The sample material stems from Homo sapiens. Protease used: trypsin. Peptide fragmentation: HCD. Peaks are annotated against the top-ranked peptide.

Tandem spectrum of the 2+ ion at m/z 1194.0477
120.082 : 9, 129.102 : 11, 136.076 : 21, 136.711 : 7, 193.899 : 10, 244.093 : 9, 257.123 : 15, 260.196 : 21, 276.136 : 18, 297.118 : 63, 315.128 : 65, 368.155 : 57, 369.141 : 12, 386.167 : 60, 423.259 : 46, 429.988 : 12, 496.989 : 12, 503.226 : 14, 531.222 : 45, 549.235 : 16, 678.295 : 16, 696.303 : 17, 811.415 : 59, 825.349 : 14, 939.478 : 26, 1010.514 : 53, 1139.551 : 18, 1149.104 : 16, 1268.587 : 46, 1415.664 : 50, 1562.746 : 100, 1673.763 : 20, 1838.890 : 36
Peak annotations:
ion	m/z
y13+	1562.75
b3+	315.13
b3-H2O+	297.12
b4+	386.17
y7+	811.42
b4-H2O+	368.16
y9+	1010.51
y12+	1415.66
y3+	423.26
y11+	1268.59
b5-H2O+	531.22
y8+	939.48
immonium Y	136.08
y2+	260.20
y14-NH3+	1673.76
y10+	1139.55
FQ internal	276.14
b6+	696.30
b5+	549.24
b6-H2O+	678.30
NAA internal	257.12
b4-NH3+	369.14
y1-H2O+	129.10
b2+	244.09
immonium F	120.08
First choice: ENAAYFQFFEEAQSTEAYLK at M+1 [0.90]
Matched intensity: 88% | Cleavages seen: 14 of 19 | Source protein: Desmoplakin (DSP, P15924) | Location: 374-393